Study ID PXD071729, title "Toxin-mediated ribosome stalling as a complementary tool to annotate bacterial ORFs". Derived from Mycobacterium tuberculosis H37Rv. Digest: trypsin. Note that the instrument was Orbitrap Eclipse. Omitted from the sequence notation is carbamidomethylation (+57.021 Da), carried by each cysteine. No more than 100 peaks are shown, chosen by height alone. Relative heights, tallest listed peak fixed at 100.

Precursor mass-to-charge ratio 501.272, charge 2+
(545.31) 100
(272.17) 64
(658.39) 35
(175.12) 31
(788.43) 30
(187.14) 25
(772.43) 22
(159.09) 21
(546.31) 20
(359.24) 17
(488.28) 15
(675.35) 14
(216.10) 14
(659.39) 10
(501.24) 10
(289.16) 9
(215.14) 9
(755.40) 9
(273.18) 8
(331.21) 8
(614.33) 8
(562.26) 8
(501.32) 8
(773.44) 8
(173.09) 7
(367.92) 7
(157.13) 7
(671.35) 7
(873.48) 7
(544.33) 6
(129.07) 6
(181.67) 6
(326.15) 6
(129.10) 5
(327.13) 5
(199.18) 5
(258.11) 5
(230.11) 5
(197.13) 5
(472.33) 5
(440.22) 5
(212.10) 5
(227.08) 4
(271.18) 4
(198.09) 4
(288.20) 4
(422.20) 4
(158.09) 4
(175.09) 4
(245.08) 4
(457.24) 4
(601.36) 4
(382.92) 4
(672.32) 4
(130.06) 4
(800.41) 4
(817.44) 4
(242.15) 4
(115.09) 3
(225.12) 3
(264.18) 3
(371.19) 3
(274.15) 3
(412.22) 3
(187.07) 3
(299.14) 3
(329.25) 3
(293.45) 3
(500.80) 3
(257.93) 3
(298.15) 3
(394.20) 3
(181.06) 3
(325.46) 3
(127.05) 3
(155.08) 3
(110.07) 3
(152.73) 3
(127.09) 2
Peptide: GATNLGEALR
Confidence in the match: 0.99
Elemental formula: C41H72N14O15 | Matched intensity: 49% | Backbone bonds with an ion: 8 of 9 | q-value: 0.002 | Specificity: one end was not made by the enzyme | Residues the ladder does not order: G1-A2
Fragment matches: 175.12 is y1, 288.20 is y2, 359.24 is y3, 488.28 is y4, 545.31 is y5, 658.39 is y6, 772.43 is y7, 873.48 is y8, 129.07 is b2, 230.11 is b3, 457.24 is b5, 158.09 is y1-NH3, 271.18 is y2-NH3, 755.40 is y7-NH3, 212.10 is b3-H2O, 326.15 is b4-H2O, 327.13 is b4-NH3, 440.22 is b5-NH3, 155.08 is int(AT-H2O), 173.09 is int(AT), 187.07 is int(GE), 198.09 is int(TN-H2O), 216.10 is int(TN), 258.11 is int(GEA), 371.19 is int(LGEA), 546.31 is y5 M+1, 659.39 is y6 M+1, 773.44 is y7 M+1